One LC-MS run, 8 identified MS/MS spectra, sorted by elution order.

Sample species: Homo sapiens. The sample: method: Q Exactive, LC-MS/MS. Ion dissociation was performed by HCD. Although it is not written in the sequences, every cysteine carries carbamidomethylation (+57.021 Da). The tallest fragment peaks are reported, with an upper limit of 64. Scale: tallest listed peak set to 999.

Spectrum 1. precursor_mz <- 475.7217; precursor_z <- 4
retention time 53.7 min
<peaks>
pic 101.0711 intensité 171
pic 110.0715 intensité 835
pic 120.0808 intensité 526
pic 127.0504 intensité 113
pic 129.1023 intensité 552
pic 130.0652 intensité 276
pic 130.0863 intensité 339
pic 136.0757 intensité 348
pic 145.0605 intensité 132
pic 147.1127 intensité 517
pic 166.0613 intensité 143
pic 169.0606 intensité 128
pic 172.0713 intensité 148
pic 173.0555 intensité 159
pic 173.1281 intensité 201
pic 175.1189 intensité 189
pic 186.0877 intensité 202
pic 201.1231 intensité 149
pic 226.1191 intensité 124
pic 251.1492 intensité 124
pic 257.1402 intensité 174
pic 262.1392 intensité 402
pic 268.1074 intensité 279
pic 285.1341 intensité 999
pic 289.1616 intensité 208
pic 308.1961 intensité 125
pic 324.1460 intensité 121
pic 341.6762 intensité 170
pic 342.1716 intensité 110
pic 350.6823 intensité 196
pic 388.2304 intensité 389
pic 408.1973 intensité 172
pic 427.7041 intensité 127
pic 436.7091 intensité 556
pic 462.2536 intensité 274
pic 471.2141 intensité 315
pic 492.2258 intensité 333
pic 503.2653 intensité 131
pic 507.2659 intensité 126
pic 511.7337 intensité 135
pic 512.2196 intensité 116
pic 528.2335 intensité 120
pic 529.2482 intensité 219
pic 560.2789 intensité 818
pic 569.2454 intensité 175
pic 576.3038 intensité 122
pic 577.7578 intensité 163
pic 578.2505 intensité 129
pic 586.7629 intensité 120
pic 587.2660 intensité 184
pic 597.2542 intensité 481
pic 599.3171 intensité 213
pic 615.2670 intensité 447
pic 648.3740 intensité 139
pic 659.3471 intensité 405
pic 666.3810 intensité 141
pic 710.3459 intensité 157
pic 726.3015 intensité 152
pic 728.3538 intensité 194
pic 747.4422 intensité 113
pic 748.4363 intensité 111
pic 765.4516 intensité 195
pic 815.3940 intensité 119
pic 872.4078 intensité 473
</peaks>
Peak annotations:
y1 +K: 147.1127
y2 +D: 262.1392
y4 +TV: 462.2536
y5 +H: 599.3171
y7 +SE: 815.3940
y7++: 408.1973
y8 +G: 872.4078
y8++: 436.7091
y10++ +GQ: 529.2482
b2 +FH: 285.1341
b3 +W: 471.2141
b4 +G: 528.2335
b5 +S: 615.2670
b6 +L: 728.3538
b11++: 586.7629
y1-H2O: 129.1023
y1-NH3: 130.0863
y8-H2O++: 427.7041
y9-NH3++: 492.2258
b5-H2O: 597.2542
b6-H2O: 710.3459
b11-H2O++: 577.7578
b11-NH3++: 578.2505
a2: 257.1402
GS-H2O internal: 127.0504
GS internal: 145.0605
DG internal: 173.0555
SL-CO internal: 173.1281
GQ internal: 186.0877
SL internal: 201.1231
HW internal: 324.1460
immonium Q: 101.0711
immonium H: 110.0715
immonium F: 120.0808
Assignment: FHWGSLDGQGSEHTVDK (0.99)
Theoretical neutral mass: 1898.8547 Da
Observed mass: 1898.858 Da
Order not fixed by the main ion series: F1-H2, G8-Q9, T14-V15

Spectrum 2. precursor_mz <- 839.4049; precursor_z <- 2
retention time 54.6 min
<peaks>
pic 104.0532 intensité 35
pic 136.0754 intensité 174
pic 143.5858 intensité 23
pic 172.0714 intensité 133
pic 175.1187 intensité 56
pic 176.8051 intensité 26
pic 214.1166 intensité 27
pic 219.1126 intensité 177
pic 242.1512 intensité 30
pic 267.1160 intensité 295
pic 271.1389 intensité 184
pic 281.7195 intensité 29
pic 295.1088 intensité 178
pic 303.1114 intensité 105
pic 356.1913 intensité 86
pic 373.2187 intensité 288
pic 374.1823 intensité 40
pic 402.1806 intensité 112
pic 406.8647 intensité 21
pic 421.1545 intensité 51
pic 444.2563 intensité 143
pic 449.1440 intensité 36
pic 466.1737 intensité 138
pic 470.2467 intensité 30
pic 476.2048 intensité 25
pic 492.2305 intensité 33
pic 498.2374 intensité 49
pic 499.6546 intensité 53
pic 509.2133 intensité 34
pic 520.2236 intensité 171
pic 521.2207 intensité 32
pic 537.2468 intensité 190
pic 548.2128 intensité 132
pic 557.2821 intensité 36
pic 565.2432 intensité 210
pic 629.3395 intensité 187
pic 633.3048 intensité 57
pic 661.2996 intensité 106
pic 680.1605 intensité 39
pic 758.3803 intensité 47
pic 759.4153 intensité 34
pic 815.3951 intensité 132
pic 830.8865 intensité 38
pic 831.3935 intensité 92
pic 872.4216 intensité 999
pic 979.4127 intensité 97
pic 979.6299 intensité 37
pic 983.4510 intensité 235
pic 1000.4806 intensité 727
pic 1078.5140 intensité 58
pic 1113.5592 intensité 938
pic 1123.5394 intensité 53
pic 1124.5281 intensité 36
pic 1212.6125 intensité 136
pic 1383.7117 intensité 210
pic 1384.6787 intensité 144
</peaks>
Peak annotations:
y1 +R: 175.1187
y3 +PT: 373.2187
y4 +A: 444.2563
y6 +GQ: 629.3395
y7 +E: 758.3803
y8 +G: 815.3951
y9 +G: 872.4216
y10 +Q: 1000.4806
y11 +L: 1113.5592
y11++: 557.2821
y12 +V: 1212.6125
y14 +GN: 1383.7117
b2 +YM: 295.1088
b4 +GN: 466.1737
b5 +V: 565.2432
y3-NH3: 356.1913
y10-NH3: 983.4510
y10-NH3++: 492.2305
b4-NH3: 449.1440
b5-NH3: 548.2128
b6-NH3: 661.2996
a2: 267.1160
a5: 537.2468
precursor-NH3++: 830.8865
GN internal: 172.0714
NV internal: 214.1166
LQ internal: 242.1512
GNV internal: 271.1389
MGN internal: 303.1114
MGNV internal: 402.1806
immonium M: 104.0532
immonium Y: 136.0754
Assignment: YMGNVLQGGEGQAPTR (0.99)
Theoretical neutral mass: 1676.7941 Da
Observed mass: 1676.795 Da
Order not fixed by the main ion series: Y1-M2, G3-N4, G11-Q12, P14-T15

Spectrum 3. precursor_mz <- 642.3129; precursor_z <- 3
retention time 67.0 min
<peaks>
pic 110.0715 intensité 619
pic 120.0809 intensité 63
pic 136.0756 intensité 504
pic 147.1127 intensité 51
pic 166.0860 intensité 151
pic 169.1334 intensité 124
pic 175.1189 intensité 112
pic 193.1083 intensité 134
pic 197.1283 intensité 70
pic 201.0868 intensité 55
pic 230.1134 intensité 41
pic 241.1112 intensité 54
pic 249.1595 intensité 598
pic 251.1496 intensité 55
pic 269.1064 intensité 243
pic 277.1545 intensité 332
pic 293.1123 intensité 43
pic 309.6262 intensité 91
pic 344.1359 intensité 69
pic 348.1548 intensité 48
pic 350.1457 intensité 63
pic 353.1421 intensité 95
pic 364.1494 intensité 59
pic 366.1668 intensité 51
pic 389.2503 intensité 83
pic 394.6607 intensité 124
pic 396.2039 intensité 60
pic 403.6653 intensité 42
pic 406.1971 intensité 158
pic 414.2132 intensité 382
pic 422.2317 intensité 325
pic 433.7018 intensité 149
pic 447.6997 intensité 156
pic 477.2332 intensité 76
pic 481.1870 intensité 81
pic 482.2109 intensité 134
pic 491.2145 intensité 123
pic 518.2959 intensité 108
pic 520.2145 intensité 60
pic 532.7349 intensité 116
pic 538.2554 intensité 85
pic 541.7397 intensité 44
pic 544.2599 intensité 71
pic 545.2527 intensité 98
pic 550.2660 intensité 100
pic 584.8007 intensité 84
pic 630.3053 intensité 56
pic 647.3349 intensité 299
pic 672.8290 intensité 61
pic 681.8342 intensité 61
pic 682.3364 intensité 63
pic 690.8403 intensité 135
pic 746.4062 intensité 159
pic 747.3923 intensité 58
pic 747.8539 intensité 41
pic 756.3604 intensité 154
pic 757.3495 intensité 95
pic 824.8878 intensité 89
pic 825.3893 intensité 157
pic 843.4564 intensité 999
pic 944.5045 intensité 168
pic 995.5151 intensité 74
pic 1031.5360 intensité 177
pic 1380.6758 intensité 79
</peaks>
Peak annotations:
y1 +R: 175.1189
y3 +TL: 389.2503
y4 +E: 518.2959
y5 +E: 647.3349
y6 +V: 746.4062
y7 +P: 843.4564
y7++: 422.2317
y8 +T: 944.5045
y9 +S: 1031.5360
y10++ +H: 584.8007
y12 +PD: 1380.6758
y12++: 690.8403
y13++ +M: 756.3604
y14++ +H: 824.8878
y14+++: 550.2660
b2 +YL: 277.1545
b3 +H: 414.2132
b4 +M: 545.2527
b7++ +PDH: 447.6997
b8++ +S: 491.2145
b9++ +T: 541.7397
y5-NH3: 630.3053
y12-H2O++: 681.8342
y13-NH3++: 747.8539
b3-H2O: 396.2039
b8-H2O++: 482.2109
b9-H2O++: 532.7349
a2: 249.1595
PV-CO internal: 169.1334
PV internal: 197.1283
HM-CO internal: 241.1112
LH internal: 251.1496
HM internal: 269.1064
PDH internal: 350.1457
HMPD internal: 481.1870
immonium H: 110.0715
immonium Y: 136.0756
y12-H2O++ isotope: 682.3364
y14++ isotope: 825.3893
Assignment: YLHMPDHSTPVEETLR (0.99)
Theoretical neutral mass: 1923.9149 Da
Observed mass: 1923.917 Da
Order not fixed by the main ion series: Y1-L2, P5-D6, T14-L15

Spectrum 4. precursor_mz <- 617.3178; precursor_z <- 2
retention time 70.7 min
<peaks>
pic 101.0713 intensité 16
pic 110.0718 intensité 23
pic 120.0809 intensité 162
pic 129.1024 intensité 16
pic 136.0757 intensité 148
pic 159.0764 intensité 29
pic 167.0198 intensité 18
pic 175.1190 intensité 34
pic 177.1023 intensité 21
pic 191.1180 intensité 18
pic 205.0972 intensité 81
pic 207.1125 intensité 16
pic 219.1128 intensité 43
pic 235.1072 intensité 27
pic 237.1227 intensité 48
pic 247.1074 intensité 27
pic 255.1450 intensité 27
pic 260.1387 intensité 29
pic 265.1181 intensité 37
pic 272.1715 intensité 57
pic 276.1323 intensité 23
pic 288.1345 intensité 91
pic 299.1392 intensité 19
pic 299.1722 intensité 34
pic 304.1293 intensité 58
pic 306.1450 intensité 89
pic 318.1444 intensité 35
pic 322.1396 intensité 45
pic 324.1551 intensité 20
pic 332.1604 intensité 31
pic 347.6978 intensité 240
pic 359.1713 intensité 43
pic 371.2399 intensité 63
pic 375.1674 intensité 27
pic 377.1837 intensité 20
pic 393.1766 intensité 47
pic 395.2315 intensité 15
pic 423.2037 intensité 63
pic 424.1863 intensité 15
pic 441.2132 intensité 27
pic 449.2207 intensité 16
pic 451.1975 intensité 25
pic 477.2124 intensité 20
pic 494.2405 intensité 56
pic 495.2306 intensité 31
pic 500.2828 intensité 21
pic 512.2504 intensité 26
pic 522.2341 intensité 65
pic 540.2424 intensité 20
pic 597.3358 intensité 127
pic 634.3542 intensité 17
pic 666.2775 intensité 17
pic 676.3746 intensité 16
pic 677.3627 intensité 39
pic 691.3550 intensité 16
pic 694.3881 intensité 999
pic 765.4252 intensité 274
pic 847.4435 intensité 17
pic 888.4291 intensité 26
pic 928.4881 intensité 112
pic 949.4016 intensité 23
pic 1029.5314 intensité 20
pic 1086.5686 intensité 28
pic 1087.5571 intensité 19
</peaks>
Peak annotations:
y1 +R: 175.1190
y2 +P: 272.1715
y3 +V: 371.2399
y4 +E: 500.2828
y5 +P: 597.3358
y5++: 299.1722
y6 +P: 694.3881
y6++: 347.6978
y7 +A: 765.4252
y8 +Y: 928.4881
y9 +T: 1029.5314
b2 +FG: 205.0972
b3 +T: 306.1450
b5 +YA: 540.2424
y2-NH3: 255.1450
y6-H2O: 676.3746
y6-NH3: 677.3627
b3-H2O: 288.1345
b4-H2O: 451.1975
b5-H2O: 522.2341
a2: 177.1023
a5: 512.2504
GT internal: 159.0764
YA-CO internal: 207.1125
YA internal: 235.1072
TY-CO internal: 237.1227
TY-H2O internal: 247.1074
TY internal: 265.1181
GTY-H2O internal: 304.1293
GTY internal: 322.1396
PPE internal: 324.1551
YAP internal: 332.1604
GTYA internal: 393.1766
immonium F: 120.0809
immonium Y: 136.0757
Assignment: FGTYAPPEVPR (0.99)
Theoretical neutral mass: 1232.6190 Da
Observed mass: 1232.621 Da
Order not fixed by the main ion series: F1-G2

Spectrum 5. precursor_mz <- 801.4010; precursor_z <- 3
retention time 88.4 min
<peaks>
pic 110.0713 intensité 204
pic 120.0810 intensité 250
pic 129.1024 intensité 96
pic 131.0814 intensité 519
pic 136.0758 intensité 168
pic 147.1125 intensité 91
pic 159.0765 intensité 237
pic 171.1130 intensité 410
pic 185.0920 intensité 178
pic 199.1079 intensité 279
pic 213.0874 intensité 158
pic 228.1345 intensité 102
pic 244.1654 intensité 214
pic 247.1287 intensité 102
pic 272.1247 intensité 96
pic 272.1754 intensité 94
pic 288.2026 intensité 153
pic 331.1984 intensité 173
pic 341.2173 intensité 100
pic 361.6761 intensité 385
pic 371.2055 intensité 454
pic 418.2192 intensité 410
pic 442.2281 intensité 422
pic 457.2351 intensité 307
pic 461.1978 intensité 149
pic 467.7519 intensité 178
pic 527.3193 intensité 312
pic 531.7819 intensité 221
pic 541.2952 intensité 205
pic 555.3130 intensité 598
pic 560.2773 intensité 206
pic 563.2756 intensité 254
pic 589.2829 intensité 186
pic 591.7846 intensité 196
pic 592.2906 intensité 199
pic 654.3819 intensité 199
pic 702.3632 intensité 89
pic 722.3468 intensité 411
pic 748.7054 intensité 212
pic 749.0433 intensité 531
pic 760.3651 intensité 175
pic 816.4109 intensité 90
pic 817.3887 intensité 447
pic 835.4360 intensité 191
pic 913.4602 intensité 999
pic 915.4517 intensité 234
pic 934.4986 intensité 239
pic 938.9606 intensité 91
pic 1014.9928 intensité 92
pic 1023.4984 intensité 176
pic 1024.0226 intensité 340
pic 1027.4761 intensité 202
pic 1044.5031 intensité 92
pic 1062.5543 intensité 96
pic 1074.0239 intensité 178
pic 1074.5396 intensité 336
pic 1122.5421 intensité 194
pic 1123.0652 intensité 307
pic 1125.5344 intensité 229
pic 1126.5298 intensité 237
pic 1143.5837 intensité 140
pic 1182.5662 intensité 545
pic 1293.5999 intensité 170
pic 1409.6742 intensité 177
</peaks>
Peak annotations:
y1 +K: 147.1125
y2 +P: 244.1654
y3 +S: 331.1984
y5 +EE: 589.2829
y6 +L: 702.3632
y7 +N: 816.4109
y8 +P: 913.4602
y8++: 457.2351
y10 +PD: 1125.5344
y10++: 563.2756
y11 +G: 1182.5662
y11++: 591.7846
y13 +VQ: 1409.6742
y19++: 1023.4984
y20++ +T: 1074.0239
y21++ +P: 1122.5421
y21+++: 748.7054
b2 +SA: 159.0765
y1-H2O: 129.1024
y4-H2O: 442.2281
y12-NH3: 1293.5999
y19-NH3++: 1014.9928
b11-H2O: 1074.5396
b20-H2O++: 1027.4761
a2: 131.0814
a3: 228.1345
GI internal: 171.1130
SP internal: 185.0920
PT internal: 199.1079
PD internal: 213.0874
IVQ internal: 341.2173
immonium H: 110.0713
y11++ isotope: 592.2906
y21+++ isotope: 749.0433
y10 isotope: 1126.5298
Assignment: SAPTGITDHIVQGPDPNLEESPK (0.99)
Theoretical neutral mass: 2401.1761 Da
Observed mass: 2401.181 Da
Order not fixed by the main ion series: S1-A2, G5-I10, V11-Q12, P14-D15

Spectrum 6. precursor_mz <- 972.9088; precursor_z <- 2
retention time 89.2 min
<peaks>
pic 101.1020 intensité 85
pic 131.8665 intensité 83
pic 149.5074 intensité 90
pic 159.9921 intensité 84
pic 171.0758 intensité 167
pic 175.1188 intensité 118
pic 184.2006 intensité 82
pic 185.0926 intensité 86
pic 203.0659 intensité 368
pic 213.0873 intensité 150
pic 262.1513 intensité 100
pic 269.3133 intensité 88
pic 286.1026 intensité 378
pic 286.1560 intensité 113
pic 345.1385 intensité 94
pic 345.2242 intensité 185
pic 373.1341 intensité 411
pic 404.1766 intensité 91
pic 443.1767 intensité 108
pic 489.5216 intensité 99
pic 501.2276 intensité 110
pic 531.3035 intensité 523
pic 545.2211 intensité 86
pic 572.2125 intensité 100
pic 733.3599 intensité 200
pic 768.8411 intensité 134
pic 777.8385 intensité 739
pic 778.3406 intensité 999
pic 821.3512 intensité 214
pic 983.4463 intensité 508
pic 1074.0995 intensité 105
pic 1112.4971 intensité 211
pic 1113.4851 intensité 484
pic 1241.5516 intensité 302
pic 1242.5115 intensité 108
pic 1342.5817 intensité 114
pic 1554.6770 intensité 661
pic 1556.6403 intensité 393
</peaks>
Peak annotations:
y1 +R: 175.1188
y3 +GL: 345.2242
y4 +W: 531.3035
y6 +SD: 733.3599
y8 +SY: 983.4463
y9 +E: 1112.4971
y10 +E: 1241.5516
y11 +T: 1342.5817
y13 +PD: 1554.6770
y13++: 777.8385
y14++ +S: 821.3512
b2 +SD: 203.0659
y13-H2O++: 768.8411
b3-H2O: 286.1026
b4-H2O: 373.1341
SP internal: 185.0926
PD internal: 213.0873
PDTE internal: 443.1767
y13++ isotope: 778.3406
Assignment: SDTSPDTEESYSDWGLR (0.99)
Theoretical neutral mass: 1943.8021 Da
Observed mass: 1943.803 Da
Order not fixed by the main ion series: S1-D2, P5-D6, S10-Y11, S12-D13, G15-L16

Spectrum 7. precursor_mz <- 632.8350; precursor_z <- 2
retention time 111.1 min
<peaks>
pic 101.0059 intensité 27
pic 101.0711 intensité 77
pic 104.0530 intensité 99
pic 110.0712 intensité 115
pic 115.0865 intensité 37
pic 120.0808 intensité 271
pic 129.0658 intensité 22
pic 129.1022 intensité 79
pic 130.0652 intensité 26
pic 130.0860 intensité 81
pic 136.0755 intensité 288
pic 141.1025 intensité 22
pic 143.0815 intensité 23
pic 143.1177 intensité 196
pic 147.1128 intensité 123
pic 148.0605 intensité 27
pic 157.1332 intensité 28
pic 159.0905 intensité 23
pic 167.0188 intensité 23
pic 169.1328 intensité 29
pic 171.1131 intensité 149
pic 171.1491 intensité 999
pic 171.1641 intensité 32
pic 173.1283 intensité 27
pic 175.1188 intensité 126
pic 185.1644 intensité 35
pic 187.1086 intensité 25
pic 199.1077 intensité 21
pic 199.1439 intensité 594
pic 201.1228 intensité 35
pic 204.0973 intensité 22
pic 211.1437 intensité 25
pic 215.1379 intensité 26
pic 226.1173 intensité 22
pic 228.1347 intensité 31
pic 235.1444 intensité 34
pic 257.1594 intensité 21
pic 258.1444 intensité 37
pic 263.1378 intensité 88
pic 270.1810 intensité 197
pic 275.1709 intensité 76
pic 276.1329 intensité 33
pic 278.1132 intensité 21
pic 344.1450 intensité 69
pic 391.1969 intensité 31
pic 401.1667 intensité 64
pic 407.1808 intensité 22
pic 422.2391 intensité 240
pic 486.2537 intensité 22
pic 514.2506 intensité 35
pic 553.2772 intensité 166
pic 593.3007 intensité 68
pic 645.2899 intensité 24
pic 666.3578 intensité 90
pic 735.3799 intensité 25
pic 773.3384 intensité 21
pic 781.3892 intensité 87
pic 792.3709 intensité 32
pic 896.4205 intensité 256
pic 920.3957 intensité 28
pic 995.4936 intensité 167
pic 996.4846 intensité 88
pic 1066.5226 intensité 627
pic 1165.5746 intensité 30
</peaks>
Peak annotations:
y1 +K: 147.1128
y2 +Q: 275.1709
y3 +F: 422.2391
y4 +M: 553.2772
y5 +I: 666.3578
y6 +D: 781.3892
y6++: 391.1969
y7 +D: 896.4205
y8 +V: 995.4936
y9 +A: 1066.5226
b2 +VV: 199.1439
b3 +A: 270.1810
y1-H2O: 129.1022
y1-NH3: 130.0860
y2-H2O: 257.1594
y2-NH3: 258.1444
a2: 171.1491
VA-CO internal: 143.1177
VA internal: 171.1131
FQ internal: 276.1329
DDI internal: 344.1450
AVDD internal: 401.1667
immonium Q: 101.0711
immonium M: 104.0530
immonium F: 120.0808
Assignment: VVAVDDIMFQK (0.99)
Theoretical neutral mass: 1263.6533 Da
Observed mass: 1263.655 Da
Order not fixed by the main ion series: none

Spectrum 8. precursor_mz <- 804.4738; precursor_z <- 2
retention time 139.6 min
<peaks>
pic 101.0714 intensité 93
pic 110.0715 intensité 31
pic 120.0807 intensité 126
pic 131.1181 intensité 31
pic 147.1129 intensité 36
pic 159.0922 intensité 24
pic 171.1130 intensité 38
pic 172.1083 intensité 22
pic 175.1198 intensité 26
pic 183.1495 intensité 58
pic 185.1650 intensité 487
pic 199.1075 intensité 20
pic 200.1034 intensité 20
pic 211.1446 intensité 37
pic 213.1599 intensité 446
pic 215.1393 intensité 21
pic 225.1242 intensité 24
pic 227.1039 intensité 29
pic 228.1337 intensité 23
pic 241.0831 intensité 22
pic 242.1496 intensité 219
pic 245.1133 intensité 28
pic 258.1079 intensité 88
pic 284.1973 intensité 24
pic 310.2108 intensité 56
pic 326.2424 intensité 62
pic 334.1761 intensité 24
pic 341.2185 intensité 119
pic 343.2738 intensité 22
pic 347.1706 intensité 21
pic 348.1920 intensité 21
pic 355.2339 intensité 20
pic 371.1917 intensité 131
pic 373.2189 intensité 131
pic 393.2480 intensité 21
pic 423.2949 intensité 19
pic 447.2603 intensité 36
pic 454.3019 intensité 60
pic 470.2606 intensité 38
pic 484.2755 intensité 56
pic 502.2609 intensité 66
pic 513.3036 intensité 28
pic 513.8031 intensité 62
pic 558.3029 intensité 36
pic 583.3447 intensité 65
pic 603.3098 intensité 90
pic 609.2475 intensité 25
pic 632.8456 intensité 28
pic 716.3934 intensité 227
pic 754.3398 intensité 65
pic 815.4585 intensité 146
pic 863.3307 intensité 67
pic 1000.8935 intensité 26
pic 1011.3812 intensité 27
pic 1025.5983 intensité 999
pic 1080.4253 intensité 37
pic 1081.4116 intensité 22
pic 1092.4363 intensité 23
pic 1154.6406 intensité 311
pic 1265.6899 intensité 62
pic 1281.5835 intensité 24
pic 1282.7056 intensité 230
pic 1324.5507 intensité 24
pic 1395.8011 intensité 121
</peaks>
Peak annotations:
y1 +R: 175.1198
y3 +PT: 373.2189
y4 +E: 502.2609
y5 +T: 603.3098
y6 +L: 716.3934
y7 +V: 815.4585
y9 +PL: 1025.5983
y9++: 513.3036
y10 +E: 1154.6406
y11 +Q: 1282.7056
b2 +VI: 213.1599
b3 +I: 326.2424
b4 +Q: 454.3019
b5 +E: 583.3447
y11-H2O++: 632.8456
a2: 185.1650
PT-CO internal: 171.1130
PL-CO internal: 183.1495
PT internal: 199.1075
PL internal: 211.1446
LT internal: 215.1393
EP internal: 227.1039
IQ internal: 242.1496
QE internal: 258.1079
PLV internal: 310.2108
IIQ internal: 355.2339
IQE internal: 371.1917
PLVL internal: 423.2949
IIQE internal: 484.2755
immonium Q: 101.0714
Assignment: VIIQEPLVLTEPTR (0.99)
Theoretical neutral mass: 1606.9294 Da
Observed mass: 1606.933 Da
Order not fixed by the main ion series: V1-I2, P6-L7, P12-T13